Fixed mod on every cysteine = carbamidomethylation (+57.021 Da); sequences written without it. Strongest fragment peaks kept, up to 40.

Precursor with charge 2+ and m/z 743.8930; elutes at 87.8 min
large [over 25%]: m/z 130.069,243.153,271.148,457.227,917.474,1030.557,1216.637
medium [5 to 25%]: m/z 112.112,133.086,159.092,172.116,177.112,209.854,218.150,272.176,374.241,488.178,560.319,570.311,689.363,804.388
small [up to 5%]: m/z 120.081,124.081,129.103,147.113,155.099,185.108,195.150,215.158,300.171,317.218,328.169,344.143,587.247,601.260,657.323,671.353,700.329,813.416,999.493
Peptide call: [Delta:H(2)C(2)]-LMWLIDEWGVAK, 0.80
Precursor neutral mass: 1485.771 Da
Labelled peaks:
243.153,a2
271.148,b2
1216.637,y10
917.474,y8
1030.557,y9
457.227,b3
159.092,immonium W
804.388,y7
570.311,b4
374.241,y4
560.319,y5
218.150,y2
272.176,internal-WL-CO
689.363,y6
112.112,a1
488.178,internal-DEWG
300.171,internal-WL
147.113,y1
129.103,y1-H2O
317.218,y3
671.353,y6-H2O

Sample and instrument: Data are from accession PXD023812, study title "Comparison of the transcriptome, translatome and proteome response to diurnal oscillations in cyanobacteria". Taxon: Synechocystis sp. PCC 6803 substr. GT-I. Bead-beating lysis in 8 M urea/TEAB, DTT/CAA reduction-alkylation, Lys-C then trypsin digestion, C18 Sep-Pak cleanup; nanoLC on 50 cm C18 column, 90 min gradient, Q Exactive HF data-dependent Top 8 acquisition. Recorded for this sample: strain: PCC 6803 substrain GT-I; material: cells; medium: BG-11; setting: turbidostat photobioreactor, artificial day-night light regime, 7% CO2. The protease here was trypsin. Spectra were recorded on Q Exactive HF using HCD fragmentation.